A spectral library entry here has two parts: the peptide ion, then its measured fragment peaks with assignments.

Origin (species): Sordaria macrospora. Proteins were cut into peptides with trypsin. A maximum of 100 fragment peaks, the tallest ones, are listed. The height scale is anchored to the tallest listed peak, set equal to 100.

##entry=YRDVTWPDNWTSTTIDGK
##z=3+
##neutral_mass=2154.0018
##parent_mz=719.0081
mass,Rel. Int.,Annotation
159.082,54,
159.905,1,
160.094,1,
169.134,2,
170.059,2,
171.076,1,int. TS-H2O
175.118,1,
185.091,5,int. PD-CO
186.123,3,y2-H2O
187.086,6,
187.106,2,y2-NH3
187.144,2,
189.088,2,int. TS
193.097,8,
199.181,2,
204.134,29,y2
213.087,20,int. PD
226.117,7,
232.518,1,
242.531,1,
250.082,1,
260.139,2,int. TW-CO
272.124,4,
273.131,2,
288.134,3,int. TW
299.135,2,
301.126,2,
303.144,2,b2-NH3
319.161,30,y3
327.129,21,int. PDN
332.137,2,
337.194,1,
343.181,2,
355.162,2,
373.172,4,
432.245,11,y4
432.726,2,
435.197,7,b3
450.167,2,
467.202,2,
478.171,2,
485.215,6,
513.209,3,int. WPDN
516.765,2,
521.233,2,
522.310,9,
533.293,12,y5
534.272,9,b4
591.290,9,
606.315,5,
607.280,3,
617.306,18,b5-H2O
618.302,2,
634.336,17,y6
635.318,41,b5
650.289,3,
667.296,2,b10²⁺
695.815,3,
704.342,3,y7-NH3
707.660,4,
713.660,9,
721.235,1,
721.372,73,y7
733.370,3,
749.361,4,
760.850,2,y13²⁺
777.373,20,
787.384,2,
793.398,53,a6
795.384,2,
803.387,4,b6-H2O
804.387,8,
821.393,69,b6
822.407,100,y8
863.429,12,
935.466,3,
962.446,4,
1008.504,13,y9
1009.494,7,
1015.524,2,
1031.523,15,
1033.483,45,b8
1119.517,2,a9
1122.534,8,y10
1130.458,4,
1131.508,4,
1147.516,52,b9
1204.521,3,
1220.548,3,y11-NH3
1237.547,9,y11
1238.566,8,
1256.609,4,
1257.635,7,
1305.604,2,
1306.583,3,
1316.585,10,b10-NH3
1334.606,33,y12
Confidence in the match: very strong, 99%

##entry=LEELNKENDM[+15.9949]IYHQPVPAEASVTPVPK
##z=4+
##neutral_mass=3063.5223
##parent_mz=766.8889
mass,Rel. Int.,Annotation
214.414,1,
215.139,35,a2
226.120,2,int. QP
226.155,9,y2-H2O
243.133,39,b2
244.165,70,y2
259.092,2,int. EE
266.125,7,int. HQ
268.164,2,int. VPA
270.110,2,
270.145,5,
271.177,1,
280.165,2,int. VTP-H2O
298.140,32,int. PAE
298.174,4,int. VTP
301.131,2,int. YH
325.187,3,int. QPV
341.182,5,
354.164,1,b3-H2O
357.172,1,
365.216,1,int. PVPA
369.178,15,int. PAEA
372.176,17,b3
390.733,1,y8-H2O²⁺
429.188,4,int. YHQ
438.201,1,
440.286,39,y4
466.262,1,
470.225,2,
485.262,4,b4
494.260,2,int. PVPAE
537.276,2,
541.334,43,y5
592.273,3,
599.305,2,b5
638.315,3,
640.402,24,y6
656.323,3,
702.325,2,
711.328,2,
727.434,64,y7
734.367,2,
753.373,2,
758.336,2,
798.476,42,y8
814.886,2,
831.380,2,
855.904,5,
864.402,2,
864.905,7,
878.900,4,b14-NH3²⁺
909.500,3,y9-H2O
927.519,30,y9
936.436,3,
953.477,2,
971.474,4,
986.472,2,
998.555,10,y10
1029.428,2,
1069.492,3,
1070.003,7,
1077.592,6,y11-H2O
1085.500,2,b9
1095.602,100,y11
1096.357,2,
1097.595,10,
1134.521,7,
1170.542,3,
1205.068,3,
1205.540,2,
1291.711,5,y13
1371.647,3,
1372.624,2,
1402.639,4,
1509.691,3,
1531.672,13,
1542.468,2,
1645.764,6,b13
1646.760,9,b13 M+1
1662.776,7,
1699.789,6,
1773.813,81,b14
1906.920,12,
1942.920,30,
1953.909,8,
1969.932,90,b16
2823.488,2,
Confidence in the match: very strong, 99%